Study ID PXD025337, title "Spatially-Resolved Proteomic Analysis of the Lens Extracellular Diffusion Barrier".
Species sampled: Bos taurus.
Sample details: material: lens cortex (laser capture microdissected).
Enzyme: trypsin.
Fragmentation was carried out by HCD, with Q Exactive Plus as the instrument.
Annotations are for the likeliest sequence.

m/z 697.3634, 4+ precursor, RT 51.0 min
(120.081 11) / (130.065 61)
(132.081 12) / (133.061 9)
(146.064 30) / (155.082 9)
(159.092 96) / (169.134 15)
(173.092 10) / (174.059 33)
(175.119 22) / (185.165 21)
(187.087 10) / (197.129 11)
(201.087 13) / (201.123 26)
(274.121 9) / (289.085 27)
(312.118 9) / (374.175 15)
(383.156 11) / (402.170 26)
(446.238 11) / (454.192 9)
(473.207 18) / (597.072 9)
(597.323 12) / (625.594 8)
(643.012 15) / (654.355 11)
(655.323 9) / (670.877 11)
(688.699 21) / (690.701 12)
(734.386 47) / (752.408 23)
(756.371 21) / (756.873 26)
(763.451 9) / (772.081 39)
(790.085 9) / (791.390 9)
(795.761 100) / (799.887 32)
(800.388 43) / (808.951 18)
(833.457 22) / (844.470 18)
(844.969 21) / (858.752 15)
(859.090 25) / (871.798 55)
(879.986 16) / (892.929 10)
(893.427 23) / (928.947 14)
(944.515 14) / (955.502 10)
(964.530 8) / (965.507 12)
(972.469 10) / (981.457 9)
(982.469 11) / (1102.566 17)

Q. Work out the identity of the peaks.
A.
ion	m/z
y1 +R	175.12
y4 +SPS	446.24
y15(3+)	643.01
y16(3+) +H	688.70
y17(3+) +H	734.39
y18(3+) +I	772.08
y19(3+) +A	795.76
y19(4+)	597.07
y21(3+) +DI	871.80
b1 +[Acetyl]-M	174.06
b2 +D	289.09
b3 +I	402.17
b4 +A	473.21
b17(2+)	1102.57
y15-NH3(2+)	955.50
a1	146.06
a3	374.18
imm(F)	120.08
imm(W)	159.09
y19(4+)+i	597.32

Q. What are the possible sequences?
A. [Acetyl]-MDIAIHHPWIRRPFFPFHSPSR
How sure: 0.99